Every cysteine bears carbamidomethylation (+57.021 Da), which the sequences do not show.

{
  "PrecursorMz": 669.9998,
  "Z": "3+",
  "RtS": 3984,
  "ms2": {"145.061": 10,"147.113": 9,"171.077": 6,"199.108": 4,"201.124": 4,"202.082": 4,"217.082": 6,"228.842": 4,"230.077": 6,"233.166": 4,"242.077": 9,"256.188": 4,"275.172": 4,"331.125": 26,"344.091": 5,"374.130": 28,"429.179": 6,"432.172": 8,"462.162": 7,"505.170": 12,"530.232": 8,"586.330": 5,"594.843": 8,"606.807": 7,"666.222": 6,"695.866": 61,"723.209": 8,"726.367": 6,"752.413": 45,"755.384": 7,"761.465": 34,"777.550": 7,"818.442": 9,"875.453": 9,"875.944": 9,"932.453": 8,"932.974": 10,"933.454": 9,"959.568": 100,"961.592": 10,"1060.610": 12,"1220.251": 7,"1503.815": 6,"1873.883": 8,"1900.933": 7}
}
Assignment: [Carbamyl]-TDNMLSDQTPTPTRFLK
Estimated confidence: 0.99
Modifications: carbamylation on the N-terminus
Chemical formula: C85H138N24O30S
Precursor error: +2.2 ppm
Share of listed intensity explained: 69%
Neutral mass: 2006.978 Da
Order taken from the database: D2-N3, S6-D7, P10-T11, P12-L16
Peak assignments: 959.568 y8 | 695.866 y12^2 | 752.413 y13^2 | 761.465 y6 | 374.130 b3 | 331.125 SDQ internal | 505.170 b4 | 1060.610 y9 | 145.061 b1 | 147.113 y1 | 242.077 b2-H2O | 594.843 y10^2 | 432.172 SDQT internal | 932.453 y16^2 | 1503.815 y13 | 230.077 DN internal | 586.330 y10-NH3^2 | 201.124 LS internal | 199.108 TP internal | 202.082 DN-CO internal

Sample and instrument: The material is from Homo sapiens. Recorded for this sample: strain: U2OS; extract: His10-SUMO-2 conjugate purification (denaturing). Proteolysis: trypsin. How were the ions fragmented? By HCD.